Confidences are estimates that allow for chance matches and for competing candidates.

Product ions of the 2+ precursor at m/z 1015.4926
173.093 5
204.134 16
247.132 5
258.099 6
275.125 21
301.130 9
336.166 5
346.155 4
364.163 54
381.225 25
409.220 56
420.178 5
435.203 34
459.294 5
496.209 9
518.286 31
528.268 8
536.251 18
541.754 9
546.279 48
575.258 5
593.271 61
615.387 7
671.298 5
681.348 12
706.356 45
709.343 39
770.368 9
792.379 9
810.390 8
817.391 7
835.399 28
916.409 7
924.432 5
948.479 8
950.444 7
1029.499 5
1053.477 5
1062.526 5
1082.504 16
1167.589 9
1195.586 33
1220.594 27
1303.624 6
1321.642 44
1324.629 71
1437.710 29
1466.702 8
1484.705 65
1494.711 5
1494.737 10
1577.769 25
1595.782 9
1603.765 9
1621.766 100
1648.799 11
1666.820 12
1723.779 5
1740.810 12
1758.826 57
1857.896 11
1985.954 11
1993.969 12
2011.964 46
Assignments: 204.134 y2, 364.163 y3, 435.203 y4, 536.251 y5, 593.271 y6, 706.356 y7, 835.399 y8, 948.479 y9, 1062.526 y10, 1220.594 y12, 1321.642 y13, 1484.705 y14, 1621.766 y15, 1758.826 y16, 1857.896 y17, 173.093 b2, 409.220 b4, 546.279 b5, 709.343 b6, 810.390 b7, 1082.504 b10, 541.754 b10(2+), 1195.586 b11, 1324.629 b12, 1437.710 b13, 1494.737 b14, 1595.782 b15, 1666.820 b16, 346.155 y3-18, 575.258 y6-18, 817.391 y8-18, 1303.624 y13-18, 1466.702 y14-18, 1603.765 y15-18, 1740.810 y16-18, 528.268 b5-18, 792.379 b7-18, 950.444 b9-18, 1577.769 b15-18, 1648.799 b16-18, 381.225 a4, 518.286 a5, 681.348 a6, 1167.589 a11, 247.132 internal HH-28, 275.125 internal HH, 301.130 internal HY
Possible sequences:
  TAVHHYTGTNIELGTAC(cam)GK (confidence 0.99)
Mods: carbamidomethylation on C17; Share of listed intensity explained: 88%; Protein: Ribosomal protein eL8/eL30/eS12/Gadd45 domain-containing protein (SMACR_05515, A0A8S8ZXR1); Precursor neutral mass: 2028.971 Da

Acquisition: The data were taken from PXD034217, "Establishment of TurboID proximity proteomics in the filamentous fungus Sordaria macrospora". The analysed material came from Sordaria macrospora. Conditions of this sample: material: mycelium; medium: Sordaria Westergaard's medium with 50 nM biotin and 40 mg/L arginine; time: 4 days growth; treatment: biotin boost 10 µM, 30 min; extract: biotin affinity purification (Strep-Tactin). Proteolysis: trypsin. Spectra were acquired on Q Exactive HF. Fragments with a clear isotope pattern were recalculated as singly charged ions.